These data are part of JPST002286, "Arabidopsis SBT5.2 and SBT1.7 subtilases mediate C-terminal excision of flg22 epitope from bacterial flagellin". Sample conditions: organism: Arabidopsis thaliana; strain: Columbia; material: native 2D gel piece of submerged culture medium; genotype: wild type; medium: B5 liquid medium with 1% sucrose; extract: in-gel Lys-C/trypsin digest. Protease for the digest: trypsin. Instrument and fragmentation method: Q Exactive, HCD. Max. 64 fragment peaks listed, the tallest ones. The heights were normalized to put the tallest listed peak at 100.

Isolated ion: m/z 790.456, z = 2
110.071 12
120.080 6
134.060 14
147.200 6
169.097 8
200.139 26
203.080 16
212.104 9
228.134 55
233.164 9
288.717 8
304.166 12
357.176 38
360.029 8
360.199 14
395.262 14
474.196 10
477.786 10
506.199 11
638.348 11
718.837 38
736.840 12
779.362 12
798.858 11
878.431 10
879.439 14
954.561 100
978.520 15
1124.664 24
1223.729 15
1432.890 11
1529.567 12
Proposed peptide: NLEVGIPALLQDGIK
Probability correct: 90%
Modifications: none
Calculated monoisotopic mass: 1578.8981 Da
Matched intensity: 53%
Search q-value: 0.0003
Observed mass: 1578.897 Da
Marked peaks:
169.097 → internal-PA
200.139 → a2
228.134 → b2
357.176 → b3
395.262 → internal-IPAL
477.786 → y9(2+)
638.348 → internal-PALLQD
954.561 → y9
1124.664 → y11
1223.729 → y12